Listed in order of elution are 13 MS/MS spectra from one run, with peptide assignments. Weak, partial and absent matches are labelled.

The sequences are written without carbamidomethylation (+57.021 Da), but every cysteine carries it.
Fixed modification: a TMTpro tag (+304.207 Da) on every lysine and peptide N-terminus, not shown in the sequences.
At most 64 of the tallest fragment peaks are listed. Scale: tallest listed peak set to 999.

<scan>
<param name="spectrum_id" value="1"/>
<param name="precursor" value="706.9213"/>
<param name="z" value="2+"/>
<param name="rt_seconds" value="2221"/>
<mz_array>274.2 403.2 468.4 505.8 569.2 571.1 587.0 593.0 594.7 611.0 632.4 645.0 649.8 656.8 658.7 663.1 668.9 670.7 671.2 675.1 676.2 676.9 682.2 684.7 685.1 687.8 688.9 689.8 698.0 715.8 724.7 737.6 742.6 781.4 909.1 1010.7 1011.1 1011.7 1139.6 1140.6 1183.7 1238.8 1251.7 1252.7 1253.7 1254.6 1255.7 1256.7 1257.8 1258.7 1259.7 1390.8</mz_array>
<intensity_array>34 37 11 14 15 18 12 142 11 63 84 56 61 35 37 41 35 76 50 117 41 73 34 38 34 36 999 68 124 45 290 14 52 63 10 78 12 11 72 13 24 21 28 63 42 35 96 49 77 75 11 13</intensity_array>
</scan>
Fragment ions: none made
Possible identities: not identified

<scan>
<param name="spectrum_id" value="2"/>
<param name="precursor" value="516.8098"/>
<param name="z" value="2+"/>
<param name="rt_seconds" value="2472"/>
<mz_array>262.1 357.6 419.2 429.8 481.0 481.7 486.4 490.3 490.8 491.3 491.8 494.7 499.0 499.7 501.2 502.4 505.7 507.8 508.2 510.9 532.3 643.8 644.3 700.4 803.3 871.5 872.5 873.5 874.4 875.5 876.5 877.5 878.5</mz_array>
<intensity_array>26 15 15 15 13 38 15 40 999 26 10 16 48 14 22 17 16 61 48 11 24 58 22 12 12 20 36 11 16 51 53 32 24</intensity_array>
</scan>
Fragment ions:
  501.2 y(5)
  532.3 b(2) +NL
  507.8 precursor-H2O++
Possible identities:
- NLPATGR 35%

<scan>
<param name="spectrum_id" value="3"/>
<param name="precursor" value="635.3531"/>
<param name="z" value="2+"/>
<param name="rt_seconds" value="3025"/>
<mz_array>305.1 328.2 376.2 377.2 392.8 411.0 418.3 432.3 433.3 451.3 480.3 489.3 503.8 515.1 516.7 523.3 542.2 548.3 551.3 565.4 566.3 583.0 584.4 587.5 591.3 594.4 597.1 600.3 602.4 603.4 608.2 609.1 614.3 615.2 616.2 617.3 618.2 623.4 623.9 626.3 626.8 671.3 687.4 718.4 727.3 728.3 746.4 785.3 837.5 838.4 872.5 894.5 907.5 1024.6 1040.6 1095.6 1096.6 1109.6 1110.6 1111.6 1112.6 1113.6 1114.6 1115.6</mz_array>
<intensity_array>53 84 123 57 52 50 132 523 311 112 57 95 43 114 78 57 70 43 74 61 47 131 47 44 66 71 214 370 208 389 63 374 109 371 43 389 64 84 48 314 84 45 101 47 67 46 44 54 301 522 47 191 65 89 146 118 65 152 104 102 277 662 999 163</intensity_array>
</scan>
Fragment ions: none made
Possible identities: unassigned

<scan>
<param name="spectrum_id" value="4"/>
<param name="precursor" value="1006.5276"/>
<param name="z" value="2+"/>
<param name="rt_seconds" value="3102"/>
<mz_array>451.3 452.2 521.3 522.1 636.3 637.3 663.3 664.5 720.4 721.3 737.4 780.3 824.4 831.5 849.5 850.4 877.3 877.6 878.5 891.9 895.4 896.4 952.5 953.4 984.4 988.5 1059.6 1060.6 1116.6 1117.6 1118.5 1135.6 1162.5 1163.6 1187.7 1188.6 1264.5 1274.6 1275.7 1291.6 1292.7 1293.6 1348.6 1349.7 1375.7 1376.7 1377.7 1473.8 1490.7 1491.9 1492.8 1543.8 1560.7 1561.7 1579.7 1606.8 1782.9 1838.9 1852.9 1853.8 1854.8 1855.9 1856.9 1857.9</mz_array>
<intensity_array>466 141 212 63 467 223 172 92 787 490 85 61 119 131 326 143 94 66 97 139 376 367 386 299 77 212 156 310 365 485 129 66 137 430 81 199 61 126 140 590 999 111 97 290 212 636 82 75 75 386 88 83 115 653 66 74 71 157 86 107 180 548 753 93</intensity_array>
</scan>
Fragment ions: none made
Possible identities: not identified

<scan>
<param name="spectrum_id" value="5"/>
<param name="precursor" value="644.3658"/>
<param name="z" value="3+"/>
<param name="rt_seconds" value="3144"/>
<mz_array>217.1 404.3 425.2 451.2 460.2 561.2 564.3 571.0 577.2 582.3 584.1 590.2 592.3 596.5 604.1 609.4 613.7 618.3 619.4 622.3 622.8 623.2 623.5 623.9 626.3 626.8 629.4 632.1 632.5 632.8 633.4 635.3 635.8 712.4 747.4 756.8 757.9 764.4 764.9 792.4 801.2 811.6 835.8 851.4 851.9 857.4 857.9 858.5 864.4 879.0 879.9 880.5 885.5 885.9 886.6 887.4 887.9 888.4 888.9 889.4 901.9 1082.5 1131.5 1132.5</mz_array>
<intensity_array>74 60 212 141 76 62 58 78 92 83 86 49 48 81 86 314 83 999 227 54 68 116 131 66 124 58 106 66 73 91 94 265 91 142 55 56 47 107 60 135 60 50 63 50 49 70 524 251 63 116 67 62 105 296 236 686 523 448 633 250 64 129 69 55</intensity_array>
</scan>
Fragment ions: none made
Possible identities: unknown

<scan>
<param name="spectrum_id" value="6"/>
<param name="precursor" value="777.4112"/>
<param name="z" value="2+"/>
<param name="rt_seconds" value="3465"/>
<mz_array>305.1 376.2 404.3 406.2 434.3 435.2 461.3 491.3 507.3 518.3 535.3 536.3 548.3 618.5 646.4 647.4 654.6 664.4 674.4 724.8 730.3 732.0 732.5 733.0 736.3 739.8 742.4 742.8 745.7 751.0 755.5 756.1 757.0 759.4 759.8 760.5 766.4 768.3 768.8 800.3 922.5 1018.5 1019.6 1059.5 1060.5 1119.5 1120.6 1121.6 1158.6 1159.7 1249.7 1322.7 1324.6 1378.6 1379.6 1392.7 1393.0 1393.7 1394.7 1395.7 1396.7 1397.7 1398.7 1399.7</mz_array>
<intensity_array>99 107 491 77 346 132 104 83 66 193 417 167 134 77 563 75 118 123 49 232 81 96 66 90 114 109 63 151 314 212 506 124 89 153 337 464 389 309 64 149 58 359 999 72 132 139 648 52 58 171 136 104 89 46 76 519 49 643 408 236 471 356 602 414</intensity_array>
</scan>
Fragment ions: none made
Possible identities: not identified

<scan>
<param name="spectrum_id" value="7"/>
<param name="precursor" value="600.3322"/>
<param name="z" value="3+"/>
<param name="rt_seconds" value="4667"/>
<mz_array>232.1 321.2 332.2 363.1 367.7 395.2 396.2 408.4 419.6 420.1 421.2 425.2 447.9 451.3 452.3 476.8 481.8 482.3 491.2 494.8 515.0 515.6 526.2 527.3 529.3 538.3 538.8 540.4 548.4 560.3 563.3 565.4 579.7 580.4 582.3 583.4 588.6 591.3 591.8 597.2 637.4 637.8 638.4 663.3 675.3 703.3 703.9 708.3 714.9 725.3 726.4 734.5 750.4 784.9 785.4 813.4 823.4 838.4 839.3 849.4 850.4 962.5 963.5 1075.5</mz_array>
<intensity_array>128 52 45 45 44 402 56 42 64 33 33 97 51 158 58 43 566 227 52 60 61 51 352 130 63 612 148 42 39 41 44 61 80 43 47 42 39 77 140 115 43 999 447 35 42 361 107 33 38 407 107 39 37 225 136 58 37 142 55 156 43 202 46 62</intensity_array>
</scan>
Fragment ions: none made
Possible identities: unidentified

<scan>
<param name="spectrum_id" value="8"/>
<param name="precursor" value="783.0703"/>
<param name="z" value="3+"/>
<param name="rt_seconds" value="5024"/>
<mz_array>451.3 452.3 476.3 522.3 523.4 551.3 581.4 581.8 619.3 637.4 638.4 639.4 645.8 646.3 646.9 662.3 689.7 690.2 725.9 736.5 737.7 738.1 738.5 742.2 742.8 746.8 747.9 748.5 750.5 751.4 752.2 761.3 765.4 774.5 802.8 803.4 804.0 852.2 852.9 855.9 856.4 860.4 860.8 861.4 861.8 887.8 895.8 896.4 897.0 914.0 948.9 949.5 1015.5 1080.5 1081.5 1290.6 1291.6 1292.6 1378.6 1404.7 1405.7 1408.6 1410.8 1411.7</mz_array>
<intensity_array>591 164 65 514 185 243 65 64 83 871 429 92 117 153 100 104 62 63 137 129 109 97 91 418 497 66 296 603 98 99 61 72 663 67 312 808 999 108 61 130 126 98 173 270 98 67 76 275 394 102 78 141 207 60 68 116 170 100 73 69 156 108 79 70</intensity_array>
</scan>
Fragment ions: none made
Possible identities: none found

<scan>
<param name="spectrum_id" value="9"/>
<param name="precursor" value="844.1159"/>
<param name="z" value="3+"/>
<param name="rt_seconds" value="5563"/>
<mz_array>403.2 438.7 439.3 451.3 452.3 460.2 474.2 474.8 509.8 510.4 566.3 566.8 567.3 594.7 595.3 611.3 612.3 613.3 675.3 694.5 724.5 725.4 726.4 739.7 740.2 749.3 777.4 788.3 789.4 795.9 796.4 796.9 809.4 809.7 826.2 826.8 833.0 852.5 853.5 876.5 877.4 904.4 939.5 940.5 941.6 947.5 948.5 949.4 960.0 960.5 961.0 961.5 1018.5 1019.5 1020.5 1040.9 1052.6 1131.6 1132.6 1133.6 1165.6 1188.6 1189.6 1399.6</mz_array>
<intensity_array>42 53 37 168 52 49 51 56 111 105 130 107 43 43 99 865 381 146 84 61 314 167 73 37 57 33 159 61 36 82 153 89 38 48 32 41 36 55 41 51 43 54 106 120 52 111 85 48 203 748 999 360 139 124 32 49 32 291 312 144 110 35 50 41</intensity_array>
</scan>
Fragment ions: none made
Possible identities: unassigned

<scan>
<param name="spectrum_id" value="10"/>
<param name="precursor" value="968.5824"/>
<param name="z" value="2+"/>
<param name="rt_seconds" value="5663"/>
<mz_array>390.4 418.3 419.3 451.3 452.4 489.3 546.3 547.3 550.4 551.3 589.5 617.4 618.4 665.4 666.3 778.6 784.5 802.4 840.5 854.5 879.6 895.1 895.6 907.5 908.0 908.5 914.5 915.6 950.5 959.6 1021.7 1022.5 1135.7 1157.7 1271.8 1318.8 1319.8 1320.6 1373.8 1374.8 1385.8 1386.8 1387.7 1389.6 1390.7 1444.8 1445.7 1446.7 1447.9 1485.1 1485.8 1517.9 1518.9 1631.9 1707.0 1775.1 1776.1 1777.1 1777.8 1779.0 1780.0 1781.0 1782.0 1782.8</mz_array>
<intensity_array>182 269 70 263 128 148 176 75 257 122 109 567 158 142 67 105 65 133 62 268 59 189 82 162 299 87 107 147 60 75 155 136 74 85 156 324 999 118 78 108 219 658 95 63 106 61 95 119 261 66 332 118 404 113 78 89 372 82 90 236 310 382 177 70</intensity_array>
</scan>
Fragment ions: none made
Possible identities: no confident match

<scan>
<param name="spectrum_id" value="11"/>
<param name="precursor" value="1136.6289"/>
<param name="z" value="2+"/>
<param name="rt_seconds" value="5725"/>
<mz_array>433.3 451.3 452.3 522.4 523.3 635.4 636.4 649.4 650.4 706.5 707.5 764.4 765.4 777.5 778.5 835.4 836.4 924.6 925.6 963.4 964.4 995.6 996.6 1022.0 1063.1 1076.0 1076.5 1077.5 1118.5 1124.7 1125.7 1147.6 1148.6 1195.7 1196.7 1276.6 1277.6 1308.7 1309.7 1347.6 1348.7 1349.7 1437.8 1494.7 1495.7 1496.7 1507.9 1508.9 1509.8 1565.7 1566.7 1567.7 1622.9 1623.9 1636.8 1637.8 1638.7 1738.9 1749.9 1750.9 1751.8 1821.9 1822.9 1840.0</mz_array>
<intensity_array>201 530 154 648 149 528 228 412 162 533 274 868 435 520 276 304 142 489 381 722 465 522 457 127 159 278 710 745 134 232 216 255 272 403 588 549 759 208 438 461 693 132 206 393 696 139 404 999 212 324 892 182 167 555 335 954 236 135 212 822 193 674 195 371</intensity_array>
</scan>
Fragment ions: none made
Possible identities: none found

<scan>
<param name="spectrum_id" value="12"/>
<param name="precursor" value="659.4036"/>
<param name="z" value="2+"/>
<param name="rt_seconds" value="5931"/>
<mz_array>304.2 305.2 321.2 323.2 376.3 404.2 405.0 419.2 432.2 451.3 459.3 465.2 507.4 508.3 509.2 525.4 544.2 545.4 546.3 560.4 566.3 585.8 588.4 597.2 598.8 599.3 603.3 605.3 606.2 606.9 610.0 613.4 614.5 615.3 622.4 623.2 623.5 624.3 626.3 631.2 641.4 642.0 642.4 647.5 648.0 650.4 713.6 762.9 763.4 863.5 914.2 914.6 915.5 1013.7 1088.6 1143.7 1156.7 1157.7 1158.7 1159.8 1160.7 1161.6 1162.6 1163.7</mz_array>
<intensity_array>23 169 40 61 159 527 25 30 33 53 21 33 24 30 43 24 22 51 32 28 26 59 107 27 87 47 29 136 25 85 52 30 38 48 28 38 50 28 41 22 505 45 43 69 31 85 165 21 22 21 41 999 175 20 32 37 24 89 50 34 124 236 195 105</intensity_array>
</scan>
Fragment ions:
  508.3 y(3) +FWR
  605.3 y(4) +P
  914.6 y(7) +PLV
  404.2 b(1) +V
  614.5 b(3) +PL
  713.6 b(4) +V
  1143.7 b(7) +PFW
  588.4 y(4)-NH3
  376.3 a(1)
  650.4 precursor-H2O++
  606.2 y(4) M+1
  915.5 y(7) M+1
Possible identities:
- VPLVPFWR 55%

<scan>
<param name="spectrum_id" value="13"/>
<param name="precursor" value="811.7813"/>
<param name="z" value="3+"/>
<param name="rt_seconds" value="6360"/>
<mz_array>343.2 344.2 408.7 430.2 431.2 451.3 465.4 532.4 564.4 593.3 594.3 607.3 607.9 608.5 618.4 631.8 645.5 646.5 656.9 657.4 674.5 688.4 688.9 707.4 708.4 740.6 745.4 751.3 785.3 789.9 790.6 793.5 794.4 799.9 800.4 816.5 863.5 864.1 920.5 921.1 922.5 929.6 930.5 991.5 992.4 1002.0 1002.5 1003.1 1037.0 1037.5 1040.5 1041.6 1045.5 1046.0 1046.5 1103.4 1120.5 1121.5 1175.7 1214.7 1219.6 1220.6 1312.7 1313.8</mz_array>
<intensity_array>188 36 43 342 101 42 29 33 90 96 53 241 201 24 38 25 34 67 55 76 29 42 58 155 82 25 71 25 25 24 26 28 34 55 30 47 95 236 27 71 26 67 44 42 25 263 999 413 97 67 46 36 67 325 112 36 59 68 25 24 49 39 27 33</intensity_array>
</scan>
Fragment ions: none made
Possible identities: none found

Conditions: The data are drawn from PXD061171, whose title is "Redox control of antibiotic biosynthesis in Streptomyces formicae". Taxon: Streptomyces formicae. Experimental condition: material: whole-cell biomass; medium: SFM agar; time: 5 days growth. Cleaved with trypsin. Fragmentation by CID; spectra measured on Orbitrap Eclipse. Fragment m/z values are accurate only to about 0.5.